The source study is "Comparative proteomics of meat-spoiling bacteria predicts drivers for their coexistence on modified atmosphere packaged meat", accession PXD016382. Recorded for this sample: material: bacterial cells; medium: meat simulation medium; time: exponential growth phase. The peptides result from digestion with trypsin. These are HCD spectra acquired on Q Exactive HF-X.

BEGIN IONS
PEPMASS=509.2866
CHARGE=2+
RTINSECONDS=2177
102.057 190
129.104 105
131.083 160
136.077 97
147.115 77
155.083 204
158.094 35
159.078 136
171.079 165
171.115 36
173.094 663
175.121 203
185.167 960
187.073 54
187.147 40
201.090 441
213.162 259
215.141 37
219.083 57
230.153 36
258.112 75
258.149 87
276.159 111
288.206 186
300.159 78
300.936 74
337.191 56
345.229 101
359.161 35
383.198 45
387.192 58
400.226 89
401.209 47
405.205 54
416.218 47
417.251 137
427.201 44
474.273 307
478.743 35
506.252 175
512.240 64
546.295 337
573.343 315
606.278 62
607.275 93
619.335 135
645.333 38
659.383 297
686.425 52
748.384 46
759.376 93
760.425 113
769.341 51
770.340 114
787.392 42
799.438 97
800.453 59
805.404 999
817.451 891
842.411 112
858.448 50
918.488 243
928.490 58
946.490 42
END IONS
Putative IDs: {"VLGEITEEK": "tentative", "VLGELTEEK": "tentative"}
Peak annotations (best match):
| m/z | ion |
|---|---|
| 102.057 | imm(E) |
| 129.104 | y1-H2O |
| 147.115 | y1 |
| 185.167 | a2 |
| 213.162 | b2 |
| 258.149 | y2-H2O |
| 276.159 | y2 |
| 300.159 | internal LGE |
| 387.192 | y3-H2O |
| 401.209 | internal GEIT |
| 405.205 | y3 |
| 506.252 | y4 |
| 619.335 | y5 |
| 748.384 | y6 |
| 787.392 | y7-H2O |
| 805.404 | y7 |
| 918.488 | y8 |
Looks chimeric with: TKGEPGTGNIVEAVR (3+, m/z 509.95): y1 175.121, b2 230.153, y3 345.229, b4 416.218, y4 474.273, y5 573.343, y6 686.425, b9 842.411